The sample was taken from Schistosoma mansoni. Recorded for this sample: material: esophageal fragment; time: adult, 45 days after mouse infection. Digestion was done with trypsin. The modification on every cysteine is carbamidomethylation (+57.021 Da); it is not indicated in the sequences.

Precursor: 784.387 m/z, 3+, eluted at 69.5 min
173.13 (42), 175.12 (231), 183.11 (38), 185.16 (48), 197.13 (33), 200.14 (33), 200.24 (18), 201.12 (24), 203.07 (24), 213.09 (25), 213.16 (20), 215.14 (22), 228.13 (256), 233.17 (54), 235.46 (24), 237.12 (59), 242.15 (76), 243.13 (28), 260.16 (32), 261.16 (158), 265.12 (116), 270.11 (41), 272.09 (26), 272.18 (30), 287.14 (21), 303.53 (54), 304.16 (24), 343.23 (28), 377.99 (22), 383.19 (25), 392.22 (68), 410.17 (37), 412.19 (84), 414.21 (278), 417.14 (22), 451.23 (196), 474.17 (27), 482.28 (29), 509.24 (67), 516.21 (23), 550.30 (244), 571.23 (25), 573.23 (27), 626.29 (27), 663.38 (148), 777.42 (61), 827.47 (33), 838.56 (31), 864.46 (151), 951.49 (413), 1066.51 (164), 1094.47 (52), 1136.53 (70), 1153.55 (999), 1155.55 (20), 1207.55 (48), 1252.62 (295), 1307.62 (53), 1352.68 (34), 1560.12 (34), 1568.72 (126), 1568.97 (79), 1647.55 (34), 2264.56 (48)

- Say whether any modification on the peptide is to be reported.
  Yes, the peptide is modified: oxidation on M9.

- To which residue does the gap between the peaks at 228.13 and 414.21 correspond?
  The residue mass of tryptophan (W) is 186.08, which matches the gap of 186.08.

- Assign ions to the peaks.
  y10 at 1153.55, y8 at 951.49, y11 at 1252.62, b3 at 414.21, b2 at 228.13, y4 at 550.30, y1 at 175.12, y3 at 451.23, y9 at 1066.51, y7 at 864.46, y5 at 663.38, y10-NH3 at 1136.53, y6 at 777.42, int. IV-CO at 185.16, int. GPD at 270.11, a2 at 200.14, int. PD at 213.09, int. LGPD at 383.19, int. SD at 203.07, y2 at 304.16, int. PDGM[+15.9949]V at 516.21, int. PDGM[+15.9949] at 417.14, y2-NH3 at 287.14, int. IV at 213.16

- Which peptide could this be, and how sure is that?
  * INWLGPDGM[+15.9949]VVSDSSNIVFER [0.99]

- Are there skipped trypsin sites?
  No missed cleavages.

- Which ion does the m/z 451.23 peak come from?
  That peak, m/z 451.23, is y3: the last 3 residues (FER), charge 1+.